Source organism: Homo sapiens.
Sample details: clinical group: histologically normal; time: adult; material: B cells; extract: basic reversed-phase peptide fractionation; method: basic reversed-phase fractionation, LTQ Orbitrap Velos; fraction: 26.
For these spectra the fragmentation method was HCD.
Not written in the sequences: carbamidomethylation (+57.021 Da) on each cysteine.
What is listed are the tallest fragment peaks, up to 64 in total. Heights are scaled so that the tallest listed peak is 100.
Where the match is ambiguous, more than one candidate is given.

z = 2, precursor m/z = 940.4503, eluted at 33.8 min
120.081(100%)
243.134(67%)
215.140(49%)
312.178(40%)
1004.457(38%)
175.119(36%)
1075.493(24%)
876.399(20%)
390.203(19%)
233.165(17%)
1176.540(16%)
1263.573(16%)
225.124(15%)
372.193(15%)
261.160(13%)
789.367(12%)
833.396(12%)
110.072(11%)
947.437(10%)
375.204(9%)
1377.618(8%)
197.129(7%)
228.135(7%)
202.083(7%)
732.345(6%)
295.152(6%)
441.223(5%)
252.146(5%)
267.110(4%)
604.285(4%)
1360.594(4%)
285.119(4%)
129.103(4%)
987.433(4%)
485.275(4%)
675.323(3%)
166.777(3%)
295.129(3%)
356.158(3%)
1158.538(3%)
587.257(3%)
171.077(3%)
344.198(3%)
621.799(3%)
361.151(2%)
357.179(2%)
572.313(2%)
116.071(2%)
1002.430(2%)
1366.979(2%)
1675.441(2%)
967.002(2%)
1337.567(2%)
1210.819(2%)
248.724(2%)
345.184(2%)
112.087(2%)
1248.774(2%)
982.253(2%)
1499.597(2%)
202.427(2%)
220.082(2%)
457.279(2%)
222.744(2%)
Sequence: ELFLNSTAGASGGAYEHR
Assignment confidence: confident, 99%
Modified residues: none; Chemical formula: C81H122N24O28; Monoisotopic mass: 1878.8860 Da; Precursor mass error: +0.0 ppm; Share of listed intensity explained: 87%; Protein: Heterogeneous nuclear ribonucleoprotein H (HNRNPH1, P31943); Residues: 358-375
Interpreted peaks:
110.072: imm H
112.087: imm R-NH3
120.081: imm F
175.119: y1
202.083: NS internal
215.140: a2
225.124: b2-H2O
228.135: LN internal
233.165: LF-CO internal
243.134: b2
261.160: LF internal
267.110: EH internal
295.152: y2-NH3
312.178: y2
372.193: b3-H2O
375.204: FLN internal
390.203: b3
441.223: y3
485.275: b4-H2O
587.257: y4-NH3
604.285: y4
675.323: y5
732.345: y6
789.367: y7
876.399: y8
947.437: y9
987.433: y10-NH3
1004.457: y10
1075.493: y11
1158.538: y12-H2O
1176.540: y12
1263.573: y13
1360.594: y14-NH3
1377.618: y14